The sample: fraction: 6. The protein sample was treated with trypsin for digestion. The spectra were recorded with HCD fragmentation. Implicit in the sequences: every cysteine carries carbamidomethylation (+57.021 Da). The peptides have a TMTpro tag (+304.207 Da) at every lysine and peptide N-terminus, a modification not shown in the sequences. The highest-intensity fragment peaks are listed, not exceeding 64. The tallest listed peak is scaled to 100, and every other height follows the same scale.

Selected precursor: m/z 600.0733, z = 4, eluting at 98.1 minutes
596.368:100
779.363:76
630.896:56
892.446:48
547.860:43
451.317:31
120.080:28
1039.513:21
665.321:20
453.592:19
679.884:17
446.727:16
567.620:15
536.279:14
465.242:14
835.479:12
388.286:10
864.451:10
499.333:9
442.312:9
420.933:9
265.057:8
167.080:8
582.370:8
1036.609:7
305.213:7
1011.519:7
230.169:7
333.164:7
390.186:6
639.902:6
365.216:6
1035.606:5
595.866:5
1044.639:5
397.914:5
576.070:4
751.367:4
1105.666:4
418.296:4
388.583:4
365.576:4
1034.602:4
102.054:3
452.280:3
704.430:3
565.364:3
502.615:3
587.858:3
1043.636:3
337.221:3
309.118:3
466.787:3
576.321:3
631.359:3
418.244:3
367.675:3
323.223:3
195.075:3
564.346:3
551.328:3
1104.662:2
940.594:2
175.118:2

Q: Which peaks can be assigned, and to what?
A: 451.317 -> y1, 442.312 -> y2²⁺, 499.333 -> y3²⁺, 547.860 -> y4²⁺, 365.576 -> y4³⁺, 631.359 -> y5²⁺, 679.884 -> y6²⁺, 453.592 -> y6³⁺, 502.615 -> y7³⁺, 465.242 -> b1, 536.279 -> b2, 665.321 -> b3, 779.363 -> b4, 892.446 -> b5, 1039.513 -> b6, 582.370 -> y5-H3PO4²⁺, 630.896 -> y6-H3PO4²⁺, 704.430 -> y7-H3PO4²⁺, 751.367 -> a4, 864.451 -> a5, 1011.519 -> a6, 265.057 -> internal-PS(+79.97), 102.054 -> immonium E, 120.080 -> immonium F, 305.213 -> tag ion

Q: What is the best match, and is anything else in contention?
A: CAENLFPS(+79.97)PNKK
ID confidence: very strong

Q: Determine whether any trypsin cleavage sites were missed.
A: Missed cleavage count: 1; located after K11.

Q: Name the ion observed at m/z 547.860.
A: The ion y4²⁺ accounts for m/z 547.860: the last 4 residues (PNKK), charge 2+.

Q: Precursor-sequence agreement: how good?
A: Calculated m/z 600.0759 implies an error of -4.3 ppm.

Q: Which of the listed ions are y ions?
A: y1, y2, y3, y4, y5, y6 and y7.